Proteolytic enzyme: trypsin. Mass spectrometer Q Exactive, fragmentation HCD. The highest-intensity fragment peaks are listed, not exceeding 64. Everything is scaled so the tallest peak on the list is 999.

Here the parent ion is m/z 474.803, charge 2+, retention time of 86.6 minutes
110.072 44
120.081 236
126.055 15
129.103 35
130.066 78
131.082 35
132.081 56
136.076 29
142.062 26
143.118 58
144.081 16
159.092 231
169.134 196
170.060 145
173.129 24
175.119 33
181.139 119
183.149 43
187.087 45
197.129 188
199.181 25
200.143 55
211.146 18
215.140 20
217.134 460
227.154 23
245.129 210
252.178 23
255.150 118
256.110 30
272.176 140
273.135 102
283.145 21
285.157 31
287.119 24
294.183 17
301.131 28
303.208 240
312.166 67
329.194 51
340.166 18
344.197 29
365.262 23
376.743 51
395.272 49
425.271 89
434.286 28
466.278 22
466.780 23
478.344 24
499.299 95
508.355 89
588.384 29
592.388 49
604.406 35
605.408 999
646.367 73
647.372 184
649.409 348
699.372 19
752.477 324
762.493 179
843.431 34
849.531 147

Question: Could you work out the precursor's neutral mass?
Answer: It is 947.591 Da, since (m/z − 1.00728) × 2 gives that value.

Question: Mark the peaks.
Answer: 181.139 = y1; 395.272 = y3; 508.355 = y4; 605.408 = y5; 303.208 = y5^2; 752.477 = y6; 376.743 = y6^2; 849.531 = y7; 425.271 = y7^2; 197.129 = b2; 344.197 = b3; 588.384 = y5-NH3; 169.134 = a2; 183.149 = internal PL-CO; 211.146 = internal PL; 215.140 = internal LT; 217.134 = internal PF-CO; 245.129 = internal PF; 120.081 = F immonium

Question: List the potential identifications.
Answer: {"VPFPLTLR(+6.02)": "99%"}

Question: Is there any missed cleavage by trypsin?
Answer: No.

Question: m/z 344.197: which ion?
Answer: Identity of m/z 344.197: b3 - the first 3 residues (VPF), charge 1+.